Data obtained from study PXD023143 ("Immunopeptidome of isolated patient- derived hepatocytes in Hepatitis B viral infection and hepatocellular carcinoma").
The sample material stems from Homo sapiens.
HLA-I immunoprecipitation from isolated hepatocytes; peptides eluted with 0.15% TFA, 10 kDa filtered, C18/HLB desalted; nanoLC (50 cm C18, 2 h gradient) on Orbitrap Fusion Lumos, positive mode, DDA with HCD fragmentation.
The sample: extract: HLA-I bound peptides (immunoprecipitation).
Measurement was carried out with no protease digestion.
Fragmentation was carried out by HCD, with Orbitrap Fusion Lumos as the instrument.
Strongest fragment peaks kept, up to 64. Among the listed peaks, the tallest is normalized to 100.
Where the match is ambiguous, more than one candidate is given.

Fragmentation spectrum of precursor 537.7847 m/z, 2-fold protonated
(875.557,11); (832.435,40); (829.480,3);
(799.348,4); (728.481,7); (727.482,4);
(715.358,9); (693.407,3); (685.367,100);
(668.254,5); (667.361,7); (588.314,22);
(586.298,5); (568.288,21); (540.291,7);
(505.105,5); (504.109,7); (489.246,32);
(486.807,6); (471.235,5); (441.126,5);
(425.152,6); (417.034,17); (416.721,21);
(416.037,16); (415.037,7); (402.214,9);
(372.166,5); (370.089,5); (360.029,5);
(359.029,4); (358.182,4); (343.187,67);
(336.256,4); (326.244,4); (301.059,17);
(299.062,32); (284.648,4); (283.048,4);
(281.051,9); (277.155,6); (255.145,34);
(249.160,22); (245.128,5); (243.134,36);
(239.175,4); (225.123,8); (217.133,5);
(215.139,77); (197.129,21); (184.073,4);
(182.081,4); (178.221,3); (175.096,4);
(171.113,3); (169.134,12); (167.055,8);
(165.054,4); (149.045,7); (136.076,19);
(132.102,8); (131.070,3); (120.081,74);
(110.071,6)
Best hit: EIFPVSFHV - 0.99
Monoisotopic mass: 1073.5546 Da; Error: +0.2 ppm; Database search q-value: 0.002; Species: Homo sapiens; Order not fixed by the main ion series: E1-I2, H8-V9
Identified fragments: 255.145 y2 | 402.214 y3 | 489.246 y4 | 245.128 y4++ | 588.314 y5 | 685.367 y6 | 343.187 y6++ | 832.435 y7 | 416.721 y7++ | 243.134 b2 | 471.235 y4-H2O | 667.361 y6-H2O | 225.123 b2-H2O | 215.139 a2 | 169.134 internal PV-CO | 197.129 internal PV | 372.166 internal SFH | 568.288 internal PVSFH | 110.071 H immonium | 120.081 F immonium